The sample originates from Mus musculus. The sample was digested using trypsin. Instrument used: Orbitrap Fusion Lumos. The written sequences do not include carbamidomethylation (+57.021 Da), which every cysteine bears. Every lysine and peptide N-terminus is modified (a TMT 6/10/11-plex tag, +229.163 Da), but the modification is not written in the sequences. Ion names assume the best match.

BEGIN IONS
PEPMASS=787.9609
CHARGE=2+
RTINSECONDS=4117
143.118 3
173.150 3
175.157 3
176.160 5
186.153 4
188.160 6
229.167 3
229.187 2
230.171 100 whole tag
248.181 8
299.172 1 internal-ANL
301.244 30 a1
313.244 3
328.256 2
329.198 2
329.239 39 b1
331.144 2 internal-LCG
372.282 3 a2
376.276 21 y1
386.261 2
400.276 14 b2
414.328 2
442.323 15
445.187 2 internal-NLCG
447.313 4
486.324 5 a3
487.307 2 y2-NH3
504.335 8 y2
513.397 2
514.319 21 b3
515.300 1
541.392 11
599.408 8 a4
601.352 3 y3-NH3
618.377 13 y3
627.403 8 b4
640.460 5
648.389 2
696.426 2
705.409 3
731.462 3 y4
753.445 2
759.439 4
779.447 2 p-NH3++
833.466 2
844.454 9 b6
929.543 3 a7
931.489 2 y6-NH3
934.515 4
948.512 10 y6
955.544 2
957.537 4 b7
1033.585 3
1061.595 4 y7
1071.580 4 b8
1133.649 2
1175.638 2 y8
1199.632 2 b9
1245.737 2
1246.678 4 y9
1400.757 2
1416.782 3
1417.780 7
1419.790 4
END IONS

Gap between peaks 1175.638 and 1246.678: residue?
The separation is 71.040, consistent with alanine (A) at residue mass 71.037.

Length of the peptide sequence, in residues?
The peptide has 10 residues.

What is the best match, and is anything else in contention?
VANLCGINQK
Probability: 99%

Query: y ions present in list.
y1, y2, y3, y4, y6, y7, y8 and y9.

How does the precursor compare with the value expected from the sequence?
With a calculated m/z of 787.9581, the error comes to +3.6 ppm.

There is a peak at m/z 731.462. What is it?
Peak m/z 731.462 -> y4: the last 4 residues (INQK), charge 1+.